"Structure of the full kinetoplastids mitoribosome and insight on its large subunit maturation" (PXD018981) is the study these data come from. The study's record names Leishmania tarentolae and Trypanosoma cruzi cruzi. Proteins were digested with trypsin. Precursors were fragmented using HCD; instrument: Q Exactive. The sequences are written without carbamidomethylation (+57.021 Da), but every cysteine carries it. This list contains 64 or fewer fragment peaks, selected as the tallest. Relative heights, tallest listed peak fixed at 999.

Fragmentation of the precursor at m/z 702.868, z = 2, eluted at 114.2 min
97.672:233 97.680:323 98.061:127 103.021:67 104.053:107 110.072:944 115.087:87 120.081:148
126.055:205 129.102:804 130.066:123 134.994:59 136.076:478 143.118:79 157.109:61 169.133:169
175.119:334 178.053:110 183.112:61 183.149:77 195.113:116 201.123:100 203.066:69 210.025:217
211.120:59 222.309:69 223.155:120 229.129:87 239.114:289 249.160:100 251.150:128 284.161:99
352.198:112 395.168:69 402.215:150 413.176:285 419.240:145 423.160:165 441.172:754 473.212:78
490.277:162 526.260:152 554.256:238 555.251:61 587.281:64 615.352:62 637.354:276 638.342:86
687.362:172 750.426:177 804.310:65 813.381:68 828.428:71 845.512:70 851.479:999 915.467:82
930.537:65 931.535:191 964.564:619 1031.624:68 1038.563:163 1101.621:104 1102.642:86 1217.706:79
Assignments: 175.119 is y1; 419.240 is y3; 490.277 is y4; 750.426 is y6; 851.479 is y7; 964.564 is y8; 1101.621 is y9; 203.066 is b2; 441.172 is b4; 554.256 is b5; 157.109 is y1-H2O; 402.215 is y3-NH3; 423.160 is b4-H2O; 413.176 is a4; 526.260 is a5; 211.120 is internal-TH-CO; 223.155 is internal-HI-CO; 239.114 is internal-TH; 251.150 is internal-HI; 352.198 is internal-THI; 110.072 is H immonium; 120.081 is F immonium
Interpretation: SDTHITLFAPFR (0.99)
Modified residues: none
Elemental formula: C65H97N17O18
Monoisotopic mass: 1403.7197 Da
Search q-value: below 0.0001
Protein's organism: Leishmania tarentolae
Residues the ladder does not order: S1-D2, L7-F8, P10-F11